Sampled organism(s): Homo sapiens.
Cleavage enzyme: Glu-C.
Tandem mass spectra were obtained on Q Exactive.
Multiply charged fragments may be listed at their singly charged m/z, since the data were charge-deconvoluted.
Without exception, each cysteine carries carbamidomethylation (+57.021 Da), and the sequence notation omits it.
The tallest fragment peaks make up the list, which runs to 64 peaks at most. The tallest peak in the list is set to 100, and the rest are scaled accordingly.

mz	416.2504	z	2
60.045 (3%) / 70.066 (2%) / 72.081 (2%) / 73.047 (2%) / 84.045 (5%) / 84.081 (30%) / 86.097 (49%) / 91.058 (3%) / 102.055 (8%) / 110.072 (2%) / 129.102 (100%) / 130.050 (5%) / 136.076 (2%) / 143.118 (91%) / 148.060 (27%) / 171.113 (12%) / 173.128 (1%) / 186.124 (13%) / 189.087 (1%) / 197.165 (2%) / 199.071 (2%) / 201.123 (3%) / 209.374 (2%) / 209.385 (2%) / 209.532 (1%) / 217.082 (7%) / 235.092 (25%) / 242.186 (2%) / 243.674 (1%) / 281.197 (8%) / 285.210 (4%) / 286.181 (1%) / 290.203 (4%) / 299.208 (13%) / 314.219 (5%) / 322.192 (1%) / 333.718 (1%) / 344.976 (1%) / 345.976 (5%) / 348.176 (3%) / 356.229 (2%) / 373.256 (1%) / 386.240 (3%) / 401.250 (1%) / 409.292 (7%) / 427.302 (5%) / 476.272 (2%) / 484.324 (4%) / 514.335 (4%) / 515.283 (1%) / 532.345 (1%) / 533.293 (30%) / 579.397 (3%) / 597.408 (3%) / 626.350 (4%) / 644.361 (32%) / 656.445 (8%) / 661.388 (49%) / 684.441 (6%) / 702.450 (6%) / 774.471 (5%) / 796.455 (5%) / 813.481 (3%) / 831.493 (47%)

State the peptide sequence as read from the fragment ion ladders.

Neutral precursor mass: 830.486 Da, from m/z 416.2504 at charge 2+.

We read the y series from the C-terminus, starting from water plus a proton (19.018):
y1 148.060: +129.042 = E
y2 235.092: +87.032 = S
y3 348.176: +113.084 = L/I
y4 476.272: +128.096 = K
y5 533.293: +57.021 = G
y6 661.388: +128.095 = K
y7 774.471: +113.083 = L/I
From the last y ion to the intact peptide (MH+): 57.02 = G

b ladder as read from the N-terminus, with a proton (1.007) as the base:
b2 171.113: +170.106 = perhaps A + V, or G + L/I (order unknown)
b3 299.208: +128.095 = K
b4 356.229: +57.021 = G
b5 484.324: +128.095 = K
b6 597.408: +113.084 = L/I
b7 684.441: +87.033 = S
Spacing between the final b ion and MH+ minus water: 129.04 = E

It matches GLKGKISE, which is 830.486 Da by calculation. Caveat: nothing in these steps tells L from I.

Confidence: 99%
Ion assignments: 143.118 -> a2; 86.097 -> L/I immonium; 661.388 -> y6; 831.493 -> precursor; 644.361 -> y6-17; 84.081 -> K-17 immonium; 533.293 -> y5; 148.060 -> y1; 235.092 -> y2; 299.208 -> b3; 186.124 -> int. KG; 171.113 -> b2; 656.445 -> a7; 281.197 -> b3-18; 102.055 -> E immonium; 217.082 -> y2-18; 684.441 -> b7; 314.219 -> int. KGK; 774.471 -> y7; 130.050 -> y1-18; 427.302 -> int. LKGK; 84.045 -> E-18 immonium; 484.324 -> b5; 290.203 -> b6-18^2; 597.408 -> b6; 348.176 -> y3; 60.045 -> S immonium; 386.240 -> int. GKIS; 579.397 -> b6-18; 201.123 -> int. IS; 356.229 -> b4; 242.186 -> int. LK; 476.272 -> y4; 515.283 -> y5-18; 173.128 -> int. IS-28; 322.192 -> y6-18^2; 333.718 -> b7-18^2